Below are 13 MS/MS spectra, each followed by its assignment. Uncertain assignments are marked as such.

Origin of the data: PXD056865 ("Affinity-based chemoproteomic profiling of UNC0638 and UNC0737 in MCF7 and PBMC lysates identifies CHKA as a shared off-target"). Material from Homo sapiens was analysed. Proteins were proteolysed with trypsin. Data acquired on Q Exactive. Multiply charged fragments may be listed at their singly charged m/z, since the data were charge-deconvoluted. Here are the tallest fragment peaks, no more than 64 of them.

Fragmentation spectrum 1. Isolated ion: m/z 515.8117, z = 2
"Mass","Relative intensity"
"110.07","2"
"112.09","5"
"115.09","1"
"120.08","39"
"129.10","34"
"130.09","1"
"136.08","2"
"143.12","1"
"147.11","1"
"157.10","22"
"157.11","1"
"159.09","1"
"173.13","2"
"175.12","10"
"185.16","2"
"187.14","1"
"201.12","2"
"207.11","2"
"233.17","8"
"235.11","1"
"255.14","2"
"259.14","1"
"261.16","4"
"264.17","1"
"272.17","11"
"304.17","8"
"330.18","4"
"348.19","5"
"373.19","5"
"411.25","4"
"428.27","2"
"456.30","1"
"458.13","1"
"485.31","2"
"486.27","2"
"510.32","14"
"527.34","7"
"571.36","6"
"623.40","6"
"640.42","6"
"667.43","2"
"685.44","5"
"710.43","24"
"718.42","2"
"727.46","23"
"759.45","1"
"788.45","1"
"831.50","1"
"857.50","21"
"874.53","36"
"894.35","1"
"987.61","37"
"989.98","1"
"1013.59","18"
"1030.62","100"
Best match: [Carbamyl]-LFSIVRPR
Probability correct: 0.90
Error: +0.5 ppm
Organism: Homo sapiens
Observed mass: 1029.609 Da
Residues the ladder does not order: none
Assigned peaks: 175.12 (y1); 272.17 (y2); 428.27 (y3); 527.34 (y4); 264.17 (y4^2); 640.42 (y5); 727.46 (y6); 874.53 (y7); 157.10 (b1); 304.17 (b2); 759.45 (b6); 157.11 (y1-H2O); 255.14 (y2-NH3); 411.25 (y3-NH3); 510.32 (y4-NH3); 623.40 (y5-NH3); 710.43 (y6-NH3); 857.50 (y7-NH3); 373.19 (b3-H2O); 486.27 (b4-H2O); 129.10 (a1); 1030.62 (precursor); 173.13 (int. SI-CO); 201.12 (int. SI); 207.11 (int. FS-CO); 235.11 (int. FS); 330.18 (int. FSI-H2O); 348.19 (int. FSI); 112.09 (R-NH3 immonium); 120.08 (F immonium)

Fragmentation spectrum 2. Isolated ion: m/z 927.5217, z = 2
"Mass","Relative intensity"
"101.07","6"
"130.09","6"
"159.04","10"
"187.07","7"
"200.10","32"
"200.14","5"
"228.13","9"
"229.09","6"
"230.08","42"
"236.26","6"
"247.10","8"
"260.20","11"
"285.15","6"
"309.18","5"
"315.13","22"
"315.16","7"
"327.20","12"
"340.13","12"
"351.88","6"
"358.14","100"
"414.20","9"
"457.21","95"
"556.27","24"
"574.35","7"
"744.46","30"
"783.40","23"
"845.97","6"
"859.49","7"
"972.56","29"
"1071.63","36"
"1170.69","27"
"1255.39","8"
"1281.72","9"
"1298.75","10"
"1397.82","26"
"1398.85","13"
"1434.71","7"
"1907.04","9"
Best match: [Carbamyl]-DAQVVQVVLDGLSNILK
Probability correct: 0.90
Error: +1.6 ppm
Organism: Homo sapiens
Observed mass: 1853.029 Da
Residues the ladder does not order: G11-L12, S13-I15, L16-K17
Assigned peaks: 260.20 (y2); 574.35 (y5); 744.46 (y7); 859.49 (y8); 972.56 (y9); 1071.63 (y10); 1170.69 (y11); 1298.75 (y12); 1397.82 (y13); 159.04 (b1); 230.08 (b2); 358.14 (b3); 457.21 (b4); 556.27 (b5); 783.40 (b7); 130.09 (y1-NH3); 1281.72 (y12-NH3); 340.13 (b3-H2O); 200.10 (int. AQ); 200.14 (int. QV-CO); 228.13 (int. QV); 315.16 (int. LSN); 327.20 (int. QVV); 101.07 (Q immonium)

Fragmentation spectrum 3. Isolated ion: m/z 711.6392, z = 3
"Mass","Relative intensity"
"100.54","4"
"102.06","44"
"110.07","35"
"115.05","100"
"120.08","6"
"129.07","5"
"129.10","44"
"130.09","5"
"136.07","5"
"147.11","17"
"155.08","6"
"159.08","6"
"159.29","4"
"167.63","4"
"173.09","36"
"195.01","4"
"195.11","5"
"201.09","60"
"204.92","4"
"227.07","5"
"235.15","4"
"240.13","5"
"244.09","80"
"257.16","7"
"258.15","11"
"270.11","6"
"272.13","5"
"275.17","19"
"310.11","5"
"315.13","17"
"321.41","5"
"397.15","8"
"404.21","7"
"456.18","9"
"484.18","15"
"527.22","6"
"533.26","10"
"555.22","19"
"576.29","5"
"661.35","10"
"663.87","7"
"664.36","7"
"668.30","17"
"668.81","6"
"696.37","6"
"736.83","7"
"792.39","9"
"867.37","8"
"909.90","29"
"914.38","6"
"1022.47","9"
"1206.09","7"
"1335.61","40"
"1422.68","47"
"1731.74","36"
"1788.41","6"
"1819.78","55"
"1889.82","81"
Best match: [Carbamyl]-AEASSGDHPTDTEMKEEQK
Probability correct: 0.85
Error: -0.3 ppm
Organism: Homo sapiens
Observed mass: 2131.896 Da
Residues the ladder does not order: S5-D7, P9-D11, T12-E13
Assigned peaks: 147.11 (y1); 275.17 (y2); 404.21 (y3); 533.26 (y4); 661.35 (y5); 792.39 (y6); 1022.47 (y8); 1335.61 (y11); 668.30 (y11^2); 736.83 (y12^2); 1731.74 (y15); 909.90 (y16^2); 1889.82 (y17); 115.05 (b1); 244.09 (b2); 315.13 (b3); 129.10 (y1-H2O); 130.09 (y1-NH3); 257.16 (y2-H2O); 258.15 (y2-NH3); 159.08 (int. AS); 173.09 (int. EA-CO); 201.09 (int. EA); 310.11 (int. GDH); 397.15 (int. SGDH); 102.06 (E immonium); 110.07 (H immonium)

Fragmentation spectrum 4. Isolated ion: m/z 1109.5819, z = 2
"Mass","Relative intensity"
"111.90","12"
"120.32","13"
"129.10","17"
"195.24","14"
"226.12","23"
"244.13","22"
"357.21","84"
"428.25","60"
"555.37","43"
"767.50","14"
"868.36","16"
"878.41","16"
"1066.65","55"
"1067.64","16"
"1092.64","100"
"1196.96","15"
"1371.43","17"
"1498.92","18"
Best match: [Carbamyl]-SILALVDGQPWDMYKPLTK
Probability correct: 0.30
Observed mass: 2217.149 Da
Assigned peaks: 244.13 (b2); 357.21 (b3); 428.25 (b4); 129.10 (y1-H2O); 226.12 (b2-H2O)

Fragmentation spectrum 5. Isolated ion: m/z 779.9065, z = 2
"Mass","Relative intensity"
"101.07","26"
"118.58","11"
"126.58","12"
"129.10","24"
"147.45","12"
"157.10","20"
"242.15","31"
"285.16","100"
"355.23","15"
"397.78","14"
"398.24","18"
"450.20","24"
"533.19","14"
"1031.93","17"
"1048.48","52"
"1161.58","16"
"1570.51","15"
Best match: [Carbamyl]-LQLLSNLFHGMDK
Probability correct: 0.35
Observed mass: 1557.798 Da
Assigned peaks: 450.20 (y4); 1048.48 (y9); 1161.58 (y10); 157.10 (b1); 285.16 (b2); 398.24 (b3); 129.10 (a1); 242.15 (int. QL); 355.23 (int. QLL); 101.07 (Q immonium)

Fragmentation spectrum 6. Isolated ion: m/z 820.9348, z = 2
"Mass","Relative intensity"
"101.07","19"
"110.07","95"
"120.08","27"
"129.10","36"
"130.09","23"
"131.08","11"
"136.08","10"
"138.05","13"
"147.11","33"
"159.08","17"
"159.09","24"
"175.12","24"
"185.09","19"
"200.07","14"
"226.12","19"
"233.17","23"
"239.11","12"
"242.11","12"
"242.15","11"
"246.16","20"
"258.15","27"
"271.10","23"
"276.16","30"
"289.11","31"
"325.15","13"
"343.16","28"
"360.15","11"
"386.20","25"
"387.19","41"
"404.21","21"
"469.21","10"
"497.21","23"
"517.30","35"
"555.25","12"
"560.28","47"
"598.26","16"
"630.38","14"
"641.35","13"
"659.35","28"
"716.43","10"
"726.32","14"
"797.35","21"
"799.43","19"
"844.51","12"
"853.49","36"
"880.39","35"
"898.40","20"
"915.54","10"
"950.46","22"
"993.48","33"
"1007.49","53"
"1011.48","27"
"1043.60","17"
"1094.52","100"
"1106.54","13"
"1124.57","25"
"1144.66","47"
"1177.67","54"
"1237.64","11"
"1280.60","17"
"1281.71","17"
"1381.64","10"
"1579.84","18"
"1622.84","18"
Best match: [Carbamyl]-SSAAHTQATLLLQEK
Probability correct: 0.85
Error: +1.3 ppm
Organism: Homo sapiens
Observed mass: 1639.855 Da
Residues the ladder does not order: S1-A3
Assigned peaks: 147.11 (y1); 276.16 (y2); 404.21 (y3); 517.30 (y4); 630.38 (y5); 844.51 (y7); 915.54 (y8); 1043.60 (y9); 1144.66 (y10); 1281.71 (y11); 641.35 (y11^2); 289.11 (b3); 360.15 (b4); 497.21 (b5); 598.26 (b6); 726.32 (b7); 797.35 (b8); 898.40 (b9); 1011.48 (b10); 1124.57 (b11); 1237.64 (b12); 129.10 (y1-H2O); 130.09 (y1-NH3); 258.15 (y2-H2O); 386.20 (y3-H2O); 387.19 (y3-NH3); 200.07 (b2-H2O); 271.10 (b3-H2O); 880.39 (b9-H2O); 993.48 (b10-H2O); 469.21 (a5); 131.08 (int. SA-CO); 159.08 (int. SA); 239.11 (int. HT); 242.15 (int. LQ); 101.07 (Q immonium); 110.07 (H immonium)

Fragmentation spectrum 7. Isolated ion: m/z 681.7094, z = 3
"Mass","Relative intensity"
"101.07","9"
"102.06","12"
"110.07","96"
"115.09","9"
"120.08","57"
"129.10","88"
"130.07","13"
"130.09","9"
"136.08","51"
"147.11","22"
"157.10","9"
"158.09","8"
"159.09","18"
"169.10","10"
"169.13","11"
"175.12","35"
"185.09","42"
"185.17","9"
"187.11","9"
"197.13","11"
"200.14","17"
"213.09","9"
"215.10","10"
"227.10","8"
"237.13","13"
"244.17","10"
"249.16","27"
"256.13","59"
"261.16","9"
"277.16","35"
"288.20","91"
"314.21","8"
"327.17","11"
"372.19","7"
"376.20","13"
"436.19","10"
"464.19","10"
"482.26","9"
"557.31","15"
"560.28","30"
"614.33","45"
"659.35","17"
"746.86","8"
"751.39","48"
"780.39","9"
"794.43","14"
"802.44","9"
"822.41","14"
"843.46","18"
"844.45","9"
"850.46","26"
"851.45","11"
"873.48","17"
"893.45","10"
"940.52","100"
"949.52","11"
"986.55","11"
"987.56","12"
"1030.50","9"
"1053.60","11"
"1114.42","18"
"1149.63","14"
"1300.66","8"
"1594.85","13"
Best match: [Carbamyl]-AAAAKPNNLSLVVHGPGDLR
Probability correct: 0.85
Error: +2.1 ppm
Organism: Homo sapiens
Observed mass: 2042.106 Da
Residues the ladder does not order: A1-K5, N7-L9, S10-L11, P16-D18
Assigned peaks: 175.12 (y1); 288.20 (y2); 557.31 (y5); 614.33 (y6); 751.39 (y7); 376.20 (y7^2); 850.46 (y8); 949.52 (y9); 1149.63 (y11); 794.43 (y15^2); 277.16 (b6^2); 482.26 (b10-H2O^2); 158.09 (a2); 314.21 (int. LSL); 110.07 (H immonium)

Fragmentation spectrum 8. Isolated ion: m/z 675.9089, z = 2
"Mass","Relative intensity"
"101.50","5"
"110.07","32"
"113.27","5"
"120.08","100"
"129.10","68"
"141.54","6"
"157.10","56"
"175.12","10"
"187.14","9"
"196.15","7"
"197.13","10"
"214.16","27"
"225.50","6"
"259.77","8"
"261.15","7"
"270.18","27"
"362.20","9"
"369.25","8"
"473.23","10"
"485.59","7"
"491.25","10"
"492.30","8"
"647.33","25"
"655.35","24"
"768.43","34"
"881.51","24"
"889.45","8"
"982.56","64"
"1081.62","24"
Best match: [Carbamyl]-ILVTLLHTLER
Probability correct: 0.85
Error: +0.1 ppm
Organism: Homo sapiens
Observed mass: 1349.803 Da
Residues the ladder does not order: H7-E10
Assigned peaks: 175.12 (y1); 655.35 (y5); 768.43 (y6); 881.51 (y7); 982.56 (y8); 1081.62 (y9); 157.10 (b1); 270.18 (b2); 369.25 (b3); 129.10 (a1); 110.07 (H immonium)

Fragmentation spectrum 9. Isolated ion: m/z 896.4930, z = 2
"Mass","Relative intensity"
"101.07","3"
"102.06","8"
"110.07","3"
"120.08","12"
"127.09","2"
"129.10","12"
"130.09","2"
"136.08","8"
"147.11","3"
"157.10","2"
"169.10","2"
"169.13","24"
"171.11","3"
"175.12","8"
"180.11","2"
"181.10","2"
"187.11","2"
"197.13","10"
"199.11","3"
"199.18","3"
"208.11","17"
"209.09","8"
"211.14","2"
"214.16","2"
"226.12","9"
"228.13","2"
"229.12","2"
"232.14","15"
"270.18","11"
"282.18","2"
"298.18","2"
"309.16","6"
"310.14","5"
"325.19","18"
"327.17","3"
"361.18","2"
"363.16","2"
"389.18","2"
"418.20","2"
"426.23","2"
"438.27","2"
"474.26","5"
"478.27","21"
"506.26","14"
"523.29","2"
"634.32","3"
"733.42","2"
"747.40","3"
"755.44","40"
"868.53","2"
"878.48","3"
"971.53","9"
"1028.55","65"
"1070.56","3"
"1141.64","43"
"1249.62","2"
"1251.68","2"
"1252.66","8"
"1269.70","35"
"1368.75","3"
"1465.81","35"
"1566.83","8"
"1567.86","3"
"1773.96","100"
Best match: QPTPVQLGCIPAILEGR
Probability correct: 0.99
Error: +0.1 ppm
Organism: Homo sapiens
Observed mass: 1790.971 Da
Residues the ladder does not order: Q1-P2, P11-I13
Assigned peaks: 175.12 (y1); 232.14 (y2); 361.18 (y3); 474.26 (y4); 755.44 (y7); 868.53 (y8); 971.53 (y9); 1028.55 (y10); 1141.64 (y11); 1269.70 (y12); 1368.75 (y13); 1465.81 (y14); 733.42 (y14^2); 226.12 (b2); 327.17 (b3); 523.29 (b5); 1251.68 (y12-H2O); 1252.66 (y12-NH3); 208.11 (b2-H2O); 209.09 (b2-NH3); 309.16 (b3-H2O); 310.14 (b3-NH3); 506.26 (b5-NH3); 634.32 (b6-NH3); 747.40 (b7-NH3); 101.07 (a1); 169.10 (int. PA); 169.13 (int. PV-CO); 171.11 (int. LG); 181.10 (int. PT-H2O); 197.13 (int. PV); 199.11 (int. PT); 211.14 (int. IP); 228.13 (int. VQ); 282.18 (int. IPA); 298.18 (int. TPV); 325.19 (int. PVQ); 426.23 (int. TPVQ); 438.27 (int. PVQL); 102.06 (E immonium)

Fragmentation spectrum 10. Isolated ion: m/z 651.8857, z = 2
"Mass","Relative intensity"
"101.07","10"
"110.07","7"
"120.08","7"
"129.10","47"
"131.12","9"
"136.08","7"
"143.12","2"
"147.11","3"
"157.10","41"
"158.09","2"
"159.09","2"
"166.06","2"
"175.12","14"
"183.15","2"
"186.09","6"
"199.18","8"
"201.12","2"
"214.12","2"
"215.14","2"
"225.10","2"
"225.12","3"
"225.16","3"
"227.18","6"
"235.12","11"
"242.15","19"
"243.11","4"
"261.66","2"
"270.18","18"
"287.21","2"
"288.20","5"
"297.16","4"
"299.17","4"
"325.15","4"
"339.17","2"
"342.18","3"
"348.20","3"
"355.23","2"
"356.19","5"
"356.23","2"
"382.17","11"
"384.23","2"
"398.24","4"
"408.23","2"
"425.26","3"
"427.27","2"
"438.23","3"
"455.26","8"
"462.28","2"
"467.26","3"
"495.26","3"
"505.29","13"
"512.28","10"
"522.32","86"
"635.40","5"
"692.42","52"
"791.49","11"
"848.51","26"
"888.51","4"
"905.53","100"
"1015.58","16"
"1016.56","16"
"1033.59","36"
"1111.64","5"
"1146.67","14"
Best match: [Carbamyl]-ILQGGVGIPHIR
Probability correct: 0.90
Error: +0.0 ppm
Organism: Homo sapiens
Observed mass: 1301.757 Da
Residues the ladder does not order: none
Assigned peaks: 175.12 (y1); 288.20 (y2); 425.26 (y3); 522.32 (y4); 635.40 (y5); 692.42 (y6); 791.49 (y7); 848.51 (y8); 905.53 (y9); 1033.59 (y10); 1146.67 (y11); 157.10 (b1); 270.18 (b2); 398.24 (b3); 455.26 (b4); 512.28 (b5); 158.09 (y1-NH3); 408.23 (y3-NH3); 505.29 (y4-NH3); 888.51 (y9-NH3); 1016.56 (y10-NH3); 438.23 (b4-NH3); 495.26 (b5-NH3); 129.10 (a1); 427.27 (a4); 186.09 (int. QG); 214.12 (int. GGV); 235.12 (int. PH); 242.15 (int. LQ); 243.11 (int. QGG); 299.17 (int. LQG); 342.18 (int. QGGV); 348.20 (int. IPH); 356.19 (int. LQGG); 101.07 (Q immonium); 110.07 (H immonium)

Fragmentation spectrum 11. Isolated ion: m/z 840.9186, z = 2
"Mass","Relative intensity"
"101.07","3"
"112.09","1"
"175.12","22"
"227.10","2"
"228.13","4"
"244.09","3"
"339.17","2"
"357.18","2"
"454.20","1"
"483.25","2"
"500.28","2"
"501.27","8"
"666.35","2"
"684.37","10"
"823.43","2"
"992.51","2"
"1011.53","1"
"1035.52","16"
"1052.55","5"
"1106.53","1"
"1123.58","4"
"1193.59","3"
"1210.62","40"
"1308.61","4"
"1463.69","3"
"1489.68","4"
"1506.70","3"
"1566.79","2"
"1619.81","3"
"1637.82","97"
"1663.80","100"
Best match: [Carbamyl]-ALQDSAPDRPSPVER
Probability correct: 0.85
Error: -0.0 ppm
Organism: Homo sapiens
Observed mass: 1679.823 Da
Residues the ladder does not order: Q3-D4, P7-R9, P10-S11, P12-E14
Assigned peaks: 175.12 (y1); 500.28 (y4); 684.37 (y6); 1052.55 (y9); 1123.58 (y10); 1210.62 (y11); 1566.79 (y14); 228.13 (b2); 1506.70 (b14); 483.25 (y4-NH3); 666.35 (y6-H2O); 1035.52 (y9-NH3); 1193.59 (y11-NH3); 1308.61 (y12-NH3); 339.17 (b3-NH3); 454.20 (b4-NH3); 1489.68 (b14-NH3); 357.18 (int. LQD); 101.07 (Q immonium); 112.09 (R-NH3 immonium)

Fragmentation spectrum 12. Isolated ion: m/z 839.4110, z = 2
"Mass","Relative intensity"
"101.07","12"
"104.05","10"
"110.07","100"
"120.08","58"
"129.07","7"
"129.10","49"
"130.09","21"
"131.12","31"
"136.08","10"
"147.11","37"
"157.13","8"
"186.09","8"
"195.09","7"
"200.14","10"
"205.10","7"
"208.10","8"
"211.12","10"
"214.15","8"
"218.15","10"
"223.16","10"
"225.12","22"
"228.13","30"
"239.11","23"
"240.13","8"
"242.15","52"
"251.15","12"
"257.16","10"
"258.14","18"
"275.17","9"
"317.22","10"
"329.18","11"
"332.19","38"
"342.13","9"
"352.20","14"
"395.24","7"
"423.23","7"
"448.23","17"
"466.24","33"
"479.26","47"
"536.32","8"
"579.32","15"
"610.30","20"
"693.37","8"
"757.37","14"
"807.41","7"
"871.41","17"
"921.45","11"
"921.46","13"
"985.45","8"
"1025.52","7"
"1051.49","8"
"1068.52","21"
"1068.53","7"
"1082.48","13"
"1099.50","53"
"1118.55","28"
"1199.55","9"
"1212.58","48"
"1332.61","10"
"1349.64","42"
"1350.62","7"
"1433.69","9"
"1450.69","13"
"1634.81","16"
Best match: [Carbamyl]-AITHLNNNFMFGQK
Probability correct: 0.85
Error: -1.1 ppm
Organism: Homo sapiens
Observed mass: 1676.807 Da
Residues the ladder does not order: A1-I2
Assigned peaks: 147.11 (y1); 275.17 (y2); 332.19 (y3); 479.26 (y4); 610.30 (y5); 757.37 (y6); 871.41 (y7); 985.45 (y8); 1099.50 (y9); 1212.58 (y10); 1349.64 (y11); 1450.69 (y12); 228.13 (b2); 329.18 (b3); 466.24 (b4); 579.32 (b5); 693.37 (b6); 807.41 (b7); 921.46 (b8); 1068.53 (b9); 1199.55 (b10); 129.10 (y1-H2O); 130.09 (y1-NH3); 257.16 (y2-H2O); 258.14 (y2-NH3); 1082.48 (y9-NH3); 1332.61 (y11-NH3); 448.23 (b4-H2O); 1051.49 (b9-NH3); 200.14 (a2); 186.09 (int. GQ); 205.10 (int. FG); 211.12 (int. TH-CO); 223.16 (int. HL-CO); 239.11 (int. TH); 251.15 (int. HL); 352.20 (int. ITH); 101.07 (Q immonium); 104.05 (M immonium); 110.07 (H immonium); 120.08 (F immonium)

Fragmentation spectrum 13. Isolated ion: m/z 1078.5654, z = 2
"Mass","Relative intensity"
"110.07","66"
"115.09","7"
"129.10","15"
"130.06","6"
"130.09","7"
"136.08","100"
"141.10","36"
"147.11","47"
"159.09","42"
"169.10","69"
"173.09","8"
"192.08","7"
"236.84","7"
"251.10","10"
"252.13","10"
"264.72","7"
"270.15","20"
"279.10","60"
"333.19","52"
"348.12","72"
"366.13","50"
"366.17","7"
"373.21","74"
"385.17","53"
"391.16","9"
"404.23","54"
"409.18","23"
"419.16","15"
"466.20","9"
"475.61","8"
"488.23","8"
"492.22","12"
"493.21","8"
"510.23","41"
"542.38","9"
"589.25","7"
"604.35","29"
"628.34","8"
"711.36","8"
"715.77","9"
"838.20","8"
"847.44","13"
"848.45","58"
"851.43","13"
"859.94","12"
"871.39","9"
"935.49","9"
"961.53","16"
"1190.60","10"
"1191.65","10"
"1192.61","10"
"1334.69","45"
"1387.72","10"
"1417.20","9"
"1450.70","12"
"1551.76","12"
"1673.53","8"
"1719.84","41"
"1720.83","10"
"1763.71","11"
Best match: no reliable match
Observed mass: 2155.116 Da